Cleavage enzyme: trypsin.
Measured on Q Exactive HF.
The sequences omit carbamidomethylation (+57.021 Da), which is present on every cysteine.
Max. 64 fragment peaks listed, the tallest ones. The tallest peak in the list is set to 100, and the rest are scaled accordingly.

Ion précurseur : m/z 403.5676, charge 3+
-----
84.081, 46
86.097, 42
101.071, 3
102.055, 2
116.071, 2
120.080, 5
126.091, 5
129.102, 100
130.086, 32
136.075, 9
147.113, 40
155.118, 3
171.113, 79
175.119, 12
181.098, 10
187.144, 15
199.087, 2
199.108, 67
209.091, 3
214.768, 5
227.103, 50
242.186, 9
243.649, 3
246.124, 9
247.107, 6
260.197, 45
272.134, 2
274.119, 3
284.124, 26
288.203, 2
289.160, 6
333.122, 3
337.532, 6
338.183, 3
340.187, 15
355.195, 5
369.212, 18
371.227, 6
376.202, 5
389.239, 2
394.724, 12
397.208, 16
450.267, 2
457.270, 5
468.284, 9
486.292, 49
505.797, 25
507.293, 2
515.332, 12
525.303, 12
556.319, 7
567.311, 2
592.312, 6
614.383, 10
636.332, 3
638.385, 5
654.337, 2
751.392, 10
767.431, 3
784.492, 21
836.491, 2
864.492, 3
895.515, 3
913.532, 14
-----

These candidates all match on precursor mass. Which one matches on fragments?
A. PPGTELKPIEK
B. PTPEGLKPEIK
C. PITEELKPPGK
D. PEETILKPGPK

It's B: PTPEGLKPEIK. How many b and y ions does each candidate match? 6 for A, 12 for B, 2 for C and 3 for D.

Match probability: 99%
Peak assignments: {"129.102": "y1-H2O", "171.113": "a2", "199.108": "b2", "227.103": "internal PE", "486.292": "y4", "84.081": "immonium K-NH3", "260.197": "y2", "86.097": "immonium L/I", "147.113": "y1", "130.086": "y1-NH3", "284.124": "internal PEG", "505.797": "y9++", "784.492": "y7", "397.208": "internal PEGL", "340.187": "internal PEI", "913.532": "y8", "525.303": "internal PEGLK", "181.098": "b2-H2O", "614.383": "y5", "468.284": "y4-H2O", "242.186": "y2-H2O", "556.319": "y10++", "371.227": "y3-H2O", "337.532": "y9+++", "457.270": "y8++", "355.195": "internal KPE", "209.091": "internal PE-H2O", "243.649": "y4++", "895.515": "y8-H2O", "102.055": "immonium E", "389.239": "y3"}